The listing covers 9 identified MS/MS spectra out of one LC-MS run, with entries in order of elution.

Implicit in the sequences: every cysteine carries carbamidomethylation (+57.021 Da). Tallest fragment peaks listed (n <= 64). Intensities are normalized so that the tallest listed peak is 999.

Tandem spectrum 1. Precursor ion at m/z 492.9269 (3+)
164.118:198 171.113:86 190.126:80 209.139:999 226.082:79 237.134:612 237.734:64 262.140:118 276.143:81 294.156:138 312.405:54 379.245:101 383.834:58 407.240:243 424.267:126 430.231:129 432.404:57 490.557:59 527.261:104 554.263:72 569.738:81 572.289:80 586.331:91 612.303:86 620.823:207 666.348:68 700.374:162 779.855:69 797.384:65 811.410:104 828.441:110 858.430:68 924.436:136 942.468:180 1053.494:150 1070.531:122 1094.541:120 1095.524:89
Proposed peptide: HVGIQNQNRPADK
Estimated confidence: confident
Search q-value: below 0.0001; Species: Cupriavidus metallidurans; Observed mass: 1475.759 Da
Explained peaks:
164.118 198 unknown
171.113 86 internal-GI
190.126 80 unknown
209.139 999 a2
226.082 79 unknown
237.134 612 b2
237.734 64 unknown
262.140 118 y2
276.143 81 b3-H2O
294.156 138 b3
312.405 54 unknown
379.245 101 a4
383.834 58 unknown
407.240 243 b4
424.267 126 unknown
430.231 129 y4
432.404 57 unknown
490.557 59 unknown
527.261 104 y9-NH3++
554.263 72 unknown
569.738 81 unknown
572.289 80 unknown
586.331 91 y5
612.303 86 y11-NH3++
620.823 207 y11++
666.348 68 unknown
700.374 162 y6
779.855 69 unknown
797.384 65 unknown
811.410 104 y7-NH3
828.441 110 y7
858.430 68 unknown
924.436 136 unknown
942.468 180 y8
1053.494 150 unknown
1070.531 122 y9
1094.541 120 unknown
1095.524 89 unknown

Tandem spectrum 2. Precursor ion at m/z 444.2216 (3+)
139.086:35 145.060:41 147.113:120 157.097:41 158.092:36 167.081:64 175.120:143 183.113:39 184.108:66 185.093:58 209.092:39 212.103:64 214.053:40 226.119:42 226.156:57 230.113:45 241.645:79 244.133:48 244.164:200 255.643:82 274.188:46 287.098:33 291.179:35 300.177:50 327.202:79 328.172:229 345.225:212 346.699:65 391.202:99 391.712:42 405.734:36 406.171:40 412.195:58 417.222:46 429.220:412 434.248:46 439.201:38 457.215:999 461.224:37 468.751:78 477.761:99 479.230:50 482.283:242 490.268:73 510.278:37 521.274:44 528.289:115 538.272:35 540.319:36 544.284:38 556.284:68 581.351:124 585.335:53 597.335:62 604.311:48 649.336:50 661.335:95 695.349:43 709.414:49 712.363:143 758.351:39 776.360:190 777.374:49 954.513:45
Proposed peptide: GATM[Oxidation]SGTQVHAVR
Estimated confidence: confident
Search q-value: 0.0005; Species: Cupriavidus metallidurans; Observed mass: 1329.643 Da
Explained peaks:
139.086 35 unknown
145.060 41 unknown
147.113 120 unknown
157.097 41 unknown
158.092 36 y1-NH3
167.081 64 unknown
175.120 143 y1
183.113 39 unknown
184.108 66 unknown
185.093 58 unknown
209.092 39 unknown
212.103 64 b3-H2O
214.053 40 unknown
226.119 42 unknown
226.156 57 unknown
230.113 45 b3
241.645 79 y4++
244.133 48 unknown
244.164 200 unknown
255.643 82 unknown
274.188 46 y2
287.098 33 unknown
291.179 35 y5++
300.177 50 unknown
327.202 79 unknown
328.172 229 unknown
345.225 212 y3
346.699 65 y6-NH3++
391.202 99 unknown
391.712 42 unknown
405.734 36 y7++
406.171 40 unknown
412.195 58 unknown
417.222 46 unknown
429.220 412 unknown
434.248 46 y8++
439.201 38 unknown
457.215 999 unknown
461.224 37 unknown
468.751 78 y9-H2O++
477.761 99 y9++
479.230 50 unknown
482.283 242 y4
490.268 73 unknown
510.278 37 unknown
521.274 44 unknown
528.289 115 unknown
538.272 35 unknown
540.319 36 unknown
544.284 38 unknown
556.284 68 unknown
581.351 124 y5
585.335 53 unknown
597.335 62 unknown
604.311 48 unknown
649.336 50 unknown
661.335 95 unknown
695.349 43 unknown
709.414 49 y6
712.363 143 unknown
758.351 39 unknown
776.360 190 unknown
777.374 49 unknown
954.513 45 y9

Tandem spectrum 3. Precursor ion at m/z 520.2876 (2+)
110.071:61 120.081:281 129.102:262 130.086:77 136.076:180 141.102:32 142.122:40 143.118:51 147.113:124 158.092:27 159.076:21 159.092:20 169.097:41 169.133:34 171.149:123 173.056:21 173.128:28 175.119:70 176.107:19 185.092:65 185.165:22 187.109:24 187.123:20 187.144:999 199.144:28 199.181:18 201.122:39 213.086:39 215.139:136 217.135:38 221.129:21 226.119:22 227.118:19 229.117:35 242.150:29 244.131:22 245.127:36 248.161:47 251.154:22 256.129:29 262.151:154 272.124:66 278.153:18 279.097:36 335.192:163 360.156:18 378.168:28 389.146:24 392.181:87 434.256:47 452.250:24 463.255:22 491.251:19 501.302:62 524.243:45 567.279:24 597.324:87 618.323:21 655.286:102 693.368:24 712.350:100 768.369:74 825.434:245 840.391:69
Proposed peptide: TILDYVSTK
Estimated confidence: confident
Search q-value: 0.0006; Species: Cupriavidus metallidurans; Observed mass: 1038.561 Da
Explained peaks:
110.071 61 unknown
120.081 281 unknown
129.102 262 y1-H2O
130.086 77 y1-NH3
136.076 180 imm(Y)
141.102 32 unknown
142.122 40 unknown
143.118 51 unknown
147.113 124 y1
158.092 27 unknown
159.076 21 unknown
159.092 20 unknown
169.097 41 internal-VS-H2O
169.133 34 unknown
171.149 123 unknown
173.056 21 unknown
173.128 28 unknown
175.119 70 unknown
176.107 19 unknown
185.092 65 unknown
185.165 22 unknown
187.109 24 internal-VS
187.123 20 unknown
187.144 999 a2
199.144 28 unknown
199.181 18 unknown
201.122 39 internal-LD-CO
213.086 39 unknown
215.139 136 b2
217.135 38 unknown
221.129 21 unknown
226.119 22 unknown
227.118 19 unknown
229.117 35 internal-LD
242.150 29 unknown
244.131 22 unknown
245.127 36 unknown
248.161 47 y2
251.154 22 unknown
256.129 29 unknown
262.151 154 unknown
272.124 66 unknown
278.153 18 unknown
279.097 36 internal-DY
335.192 163 y3
360.156 18 unknown
378.168 28 internal-DYV
389.146 24 unknown
392.181 87 internal-LDY
434.256 47 y4
452.250 24 unknown
463.255 22 unknown
491.251 19 internal-LDYV
501.302 62 unknown
524.243 45 unknown
567.279 24 unknown
597.324 87 y5
618.323 21 unknown
655.286 102 unknown
693.368 24 unknown
712.350 100 y6
768.369 74 unknown
825.434 245 y7
840.391 69 unknown
Probable co-eluting peptide: GDVLMFDSR (2+), giving b2 173.056, y1 175.119, y2 262.151, b3 272.124, y4 524.243, y5 655.286, y6 768.369

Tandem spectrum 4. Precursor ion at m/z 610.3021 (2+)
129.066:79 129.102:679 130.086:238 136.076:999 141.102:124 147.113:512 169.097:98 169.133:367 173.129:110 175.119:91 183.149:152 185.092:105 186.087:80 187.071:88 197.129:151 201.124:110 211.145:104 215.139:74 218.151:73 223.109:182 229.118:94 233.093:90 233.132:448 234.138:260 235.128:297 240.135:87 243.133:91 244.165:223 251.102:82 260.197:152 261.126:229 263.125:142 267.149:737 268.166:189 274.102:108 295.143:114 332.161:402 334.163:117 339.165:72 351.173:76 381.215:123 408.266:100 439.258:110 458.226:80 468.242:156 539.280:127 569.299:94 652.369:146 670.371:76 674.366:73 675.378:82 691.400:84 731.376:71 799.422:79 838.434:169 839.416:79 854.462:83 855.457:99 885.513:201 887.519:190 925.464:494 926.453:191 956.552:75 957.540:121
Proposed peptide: FFSGELASFSK
Estimated confidence: confident
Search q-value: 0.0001; Species: Cupriavidus metallidurans; Observed mass: 1218.590 Da
Explained peaks:
129.066 79 unknown
129.102 679 y1-H2O
130.086 238 y1-NH3
136.076 999 unknown
141.102 124 unknown
147.113 512 y1
169.097 98 unknown
169.133 367 unknown
173.129 110 unknown
175.119 91 unknown
183.149 152 unknown
185.092 105 unknown
186.087 80 unknown
187.071 88 unknown
197.129 151 unknown
201.124 110 unknown
211.145 104 unknown
215.139 74 unknown
218.151 73 unknown
223.109 182 unknown
229.118 94 unknown
233.093 90 unknown
233.132 448 unknown
234.138 260 unknown
235.128 297 unknown
240.135 87 unknown
243.133 91 unknown
244.165 223 unknown
251.102 82 unknown
260.197 152 unknown
261.126 229 unknown
263.125 142 unknown
267.149 737 a2
268.166 189 unknown
274.102 108 internal-SGE
295.143 114 b2
332.161 402 unknown
334.163 117 unknown
339.165 72 unknown
351.173 76 unknown
381.215 123 y3
408.266 100 unknown
439.258 110 unknown
458.226 80 unknown
468.242 156 y4
539.280 127 y5
569.299 94 unknown
652.369 146 y6
670.371 76 unknown
674.366 73 unknown
675.378 82 unknown
691.400 84 unknown
731.376 71 unknown
799.422 79 unknown
838.434 169 y8
839.416 79 unknown
854.462 83 unknown
855.457 99 unknown
885.513 201 unknown
887.519 190 unknown
925.464 494 y9
926.453 191 unknown
956.552 75 unknown
957.540 121 unknown

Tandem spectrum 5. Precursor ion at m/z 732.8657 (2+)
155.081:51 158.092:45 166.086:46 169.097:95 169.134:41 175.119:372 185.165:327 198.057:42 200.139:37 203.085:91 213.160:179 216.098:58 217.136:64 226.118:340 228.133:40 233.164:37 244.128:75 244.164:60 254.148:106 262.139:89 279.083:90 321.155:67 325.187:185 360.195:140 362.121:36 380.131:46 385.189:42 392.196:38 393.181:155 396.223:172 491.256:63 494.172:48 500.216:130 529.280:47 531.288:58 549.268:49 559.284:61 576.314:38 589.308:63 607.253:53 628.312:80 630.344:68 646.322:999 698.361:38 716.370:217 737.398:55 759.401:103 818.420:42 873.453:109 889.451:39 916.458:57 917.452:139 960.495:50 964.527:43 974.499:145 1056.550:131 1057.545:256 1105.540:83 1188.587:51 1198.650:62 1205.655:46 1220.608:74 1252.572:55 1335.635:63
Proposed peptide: LVM[Oxidation]MTNIPGVMDK
Estimated confidence: confident
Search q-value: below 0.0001; Species: Cupriavidus metallidurans; Observed mass: 1463.717 Da
Explained peaks:
155.081 51 unknown
158.092 45 unknown
166.086 46 unknown
169.097 95 unknown
169.134 41 unknown
175.119 372 unknown
185.165 327 a2
198.057 42 unknown
200.139 37 unknown
203.085 91 unknown
213.160 179 b2
216.098 58 unknown
217.136 64 unknown
226.118 340 unknown
228.133 40 unknown
233.164 37 unknown
244.128 75 y2-H2O
244.164 60 unknown
254.148 106 internal-PGV
262.139 89 y2
279.083 90 unknown
321.155 67 unknown
325.187 185 internal-NIP
360.195 140 b3
362.121 36 internal-M[Oxidation]MT-H2O
380.131 46 internal-M[Oxidation]MT
385.189 42 internal-PGVM
392.196 38 unknown
393.181 155 y3
396.223 172 unknown
491.256 63 unknown
494.172 48 internal-M[Oxidation]MTN
500.216 130 internal-PGVMD
529.280 47 unknown
531.288 58 unknown
549.268 49 y5
559.284 61 unknown
576.314 38 unknown
589.308 63 unknown
607.253 53 unknown
628.312 80 y6-H2O
630.344 68 unknown
646.322 999 y6
698.361 38 unknown
716.370 217 unknown
737.398 55 unknown
759.401 103 y7
818.420 42 unknown
873.453 109 y8
889.451 39 unknown
916.458 57 b8
917.452 139 unknown
960.495 50 unknown
964.527 43 unknown
974.499 145 y9
1056.550 131 unknown
1057.545 256 unknown
1105.540 83 y10
1188.587 51 unknown
1198.650 62 unknown
1205.655 46 unknown
1220.608 74 unknown
1252.572 55 y11
1335.635 63 unknown

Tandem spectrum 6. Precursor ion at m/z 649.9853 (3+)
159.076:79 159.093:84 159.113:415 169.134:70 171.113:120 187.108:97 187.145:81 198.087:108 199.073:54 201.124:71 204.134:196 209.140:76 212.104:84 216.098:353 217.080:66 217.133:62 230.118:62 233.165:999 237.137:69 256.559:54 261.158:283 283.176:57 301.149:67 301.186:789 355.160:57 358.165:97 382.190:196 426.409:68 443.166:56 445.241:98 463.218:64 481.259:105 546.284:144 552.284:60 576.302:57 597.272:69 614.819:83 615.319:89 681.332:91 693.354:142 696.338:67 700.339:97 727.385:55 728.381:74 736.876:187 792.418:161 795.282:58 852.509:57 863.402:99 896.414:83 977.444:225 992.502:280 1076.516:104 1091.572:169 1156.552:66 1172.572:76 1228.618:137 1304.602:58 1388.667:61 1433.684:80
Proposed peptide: SVNTIEDLVNYASHTER
Estimated confidence: confident
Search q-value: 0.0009; Species: Cupriavidus metallidurans; Observed mass: 1946.934 Da
Explained peaks:
159.076 79 unknown
159.093 84 unknown
159.113 415 a2
169.134 70 unknown
171.113 120 unknown
187.108 97 b2
187.145 81 unknown
198.087 108 unknown
199.073 54 unknown
201.124 71 unknown
204.134 196 unknown
209.140 76 unknown
212.104 84 unknown
216.098 353 unknown
217.080 66 unknown
217.133 62 unknown
230.118 62 unknown
233.165 999 unknown
237.137 69 unknown
256.559 54 unknown
261.158 283 unknown
283.176 57 unknown
301.149 67 b3
301.186 789 unknown
355.160 57 unknown
358.165 97 unknown
382.190 196 unknown
426.409 68 unknown
443.166 56 unknown
445.241 98 unknown
463.218 64 unknown
481.259 105 unknown
546.284 144 unknown
552.284 60 unknown
576.302 57 unknown
597.272 69 unknown
614.819 83 unknown
615.319 89 unknown
681.332 91 unknown
693.354 142 unknown
696.338 67 unknown
700.339 97 y6
727.385 55 unknown
728.381 74 unknown
736.876 187 unknown
792.418 161 unknown
795.282 58 unknown
852.509 57 unknown
863.402 99 y7
896.414 83 unknown
977.444 225 y8
992.502 280 unknown
1076.516 104 y9
1091.572 169 unknown
1156.552 66 unknown
1172.572 76 y10-NH3
1228.618 137 unknown
1304.602 58 unknown
1388.667 61 b13-H2O
1433.684 80 unknown

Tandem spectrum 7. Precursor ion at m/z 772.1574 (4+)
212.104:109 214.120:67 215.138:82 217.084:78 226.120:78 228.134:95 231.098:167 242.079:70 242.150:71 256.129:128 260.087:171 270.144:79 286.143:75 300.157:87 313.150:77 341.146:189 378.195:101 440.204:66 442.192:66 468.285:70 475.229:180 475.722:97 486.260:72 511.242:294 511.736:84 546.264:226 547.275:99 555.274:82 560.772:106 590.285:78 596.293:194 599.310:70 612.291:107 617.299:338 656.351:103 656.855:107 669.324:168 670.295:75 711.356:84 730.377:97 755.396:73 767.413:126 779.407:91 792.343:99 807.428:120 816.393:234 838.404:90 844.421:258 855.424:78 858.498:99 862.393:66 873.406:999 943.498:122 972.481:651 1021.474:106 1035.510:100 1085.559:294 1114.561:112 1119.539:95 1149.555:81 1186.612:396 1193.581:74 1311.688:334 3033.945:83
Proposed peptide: LHHAMMGTAAVAIGTAAAVPGTLVNLAAGGGER
Estimated confidence: fairly confident
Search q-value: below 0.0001; Species: Cupriavidus metallidurans; Observed mass: 3084.600 Da
Explained peaks:
212.104 109 unknown
214.120 67 internal-AAA
215.138 82 unknown
217.084 78 unknown
226.120 78 unknown
228.134 95 unknown
231.098 167 unknown
242.079 70 unknown
242.150 71 internal-AAV
256.129 128 internal-PGT
260.087 171 unknown
270.144 79 unknown
286.143 75 unknown
300.157 87 unknown
313.150 77 unknown
341.146 189 unknown
378.195 101 unknown
440.204 66 b8++
442.192 66 unknown
468.285 70 internal-PGTLV
475.229 180 y5
475.722 97 b9++
486.260 72 unknown
511.242 294 b10++
511.736 84 unknown
546.264 226 y6
547.275 99 unknown
555.274 82 unknown
560.772 106 b11++
590.285 78 b5
596.293 194 b12++
599.310 70 y13-NH3++
612.291 107 unknown
617.299 338 y7
656.351 103 y14++
656.855 107 y14++ iso1
669.324 168 unknown
670.295 75 unknown
711.356 84 unknown
730.377 97 y8
755.396 73 unknown
767.413 126 unknown
779.407 91 unknown
792.343 99 unknown
807.428 120 unknown
816.393 234 unknown
838.404 90 unknown
844.421 258 y9
855.424 78 unknown
858.498 99 unknown
862.393 66 unknown
873.406 999 unknown
943.498 122 y10
972.481 651 unknown
1021.474 106 b10
1035.510 100 unknown
1085.559 294 unknown
1114.561 112 unknown
1119.539 95 unknown
1149.555 81 unknown
1186.612 396 unknown
1193.581 74 unknown
1311.688 334 y14
3033.945 83 unknown
Probable co-eluting peptide: GDSVTLVGFGSFSSGK (2+), giving b3 260.087, y7 669.324, y8 816.393, y9 873.406, y10 972.481, y11 1085.559, y12 1186.612

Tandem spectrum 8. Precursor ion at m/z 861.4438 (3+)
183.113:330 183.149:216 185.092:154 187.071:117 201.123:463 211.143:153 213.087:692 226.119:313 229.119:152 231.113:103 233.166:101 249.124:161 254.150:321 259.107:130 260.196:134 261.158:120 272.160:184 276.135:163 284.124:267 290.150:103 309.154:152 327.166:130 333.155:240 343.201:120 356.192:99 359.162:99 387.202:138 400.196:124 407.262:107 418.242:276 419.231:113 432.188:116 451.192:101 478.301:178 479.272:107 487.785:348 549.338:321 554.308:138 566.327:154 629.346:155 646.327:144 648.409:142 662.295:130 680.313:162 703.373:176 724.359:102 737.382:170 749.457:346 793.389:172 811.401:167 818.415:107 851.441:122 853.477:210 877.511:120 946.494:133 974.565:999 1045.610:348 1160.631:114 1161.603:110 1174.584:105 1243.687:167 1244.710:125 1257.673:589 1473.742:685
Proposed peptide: ISAAGYTFIADTNPDAPQTVAAFLK
Estimated confidence: confident
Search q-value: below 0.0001; Species: Cupriavidus metallidurans; Observed mass: 2581.310 Da
Explained peaks:
183.113 330 b2-H2O
183.149 216 unknown
185.092 154 internal-PD-CO
187.071 117 internal-AD
201.123 463 b2
211.143 153 unknown
213.087 692 internal-PD
226.119 313 internal-PQ
229.119 152 unknown
231.113 103 internal-TF-H2O
233.166 101 internal-FI-CO
249.124 161 internal-TF
254.150 321 b3-H2O
259.107 130 unknown
260.196 134 y2
261.158 120 internal-FI
272.160 184 b3
276.135 163 unknown
284.124 267 internal-PDA
290.150 103 internal-AAF
309.154 152 internal-PQT-H2O
327.166 130 internal-PQT
333.155 240 unknown
343.201 120 b4
356.192 99 unknown
359.162 99 unknown
387.202 138 unknown
400.196 124 unknown
407.262 107 y3
418.242 276 unknown
419.231 113 unknown
432.188 116 unknown
451.192 101 unknown
478.301 178 y4
479.272 107 y9-NH3++
487.785 348 y9++
549.338 321 y5
554.308 138 unknown
566.327 154 unknown
629.346 155 y12++
646.327 144 b7-H2O
648.409 142 y6
662.295 130 unknown
680.313 162 unknown
703.373 176 unknown
724.359 102 unknown
737.382 170 unknown
749.457 346 y7
793.389 172 b8-H2O
811.401 167 b8
818.415 107 unknown
851.441 122 unknown
853.477 210 unknown
877.511 120 y8
946.494 133 unknown
974.565 999 y9
1045.610 348 y10
1160.631 114 y11
1161.603 110 unknown
1174.584 105 unknown
1243.687 167 unknown
1244.710 125 unknown
1257.673 589 y12
1473.742 685 unknown

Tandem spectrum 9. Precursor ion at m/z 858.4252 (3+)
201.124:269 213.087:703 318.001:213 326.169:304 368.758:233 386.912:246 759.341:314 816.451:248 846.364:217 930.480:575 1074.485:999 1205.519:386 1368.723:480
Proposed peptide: QRPDFDSLDMPDLINALVEAGEK
Estimated confidence: fairly confident
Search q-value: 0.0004; Species: Cupriavidus metallidurans; Observed mass: 2572.254 Da
Explained peaks:
201.124 269 internal-SL
213.087 703 internal-PD
318.001 213 unknown
326.169 304 internal-PDL
368.758 233 unknown
386.912 246 unknown
759.341 314 b6
816.451 248 y8
846.364 217 b7
930.480 575 y9
1074.485 999 b9
1205.519 386 b10
1368.723 480 y13

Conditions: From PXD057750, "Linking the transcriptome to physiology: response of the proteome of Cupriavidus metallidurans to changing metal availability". The sample was prepared from Cupriavidus metallidurans CH34. Conditions of this sample: medium: Tris-buffered mineral salt medium with sodium gluconate. For digestion, trypsin was used. Acquisition: HCD on Orbitrap Exploris 480.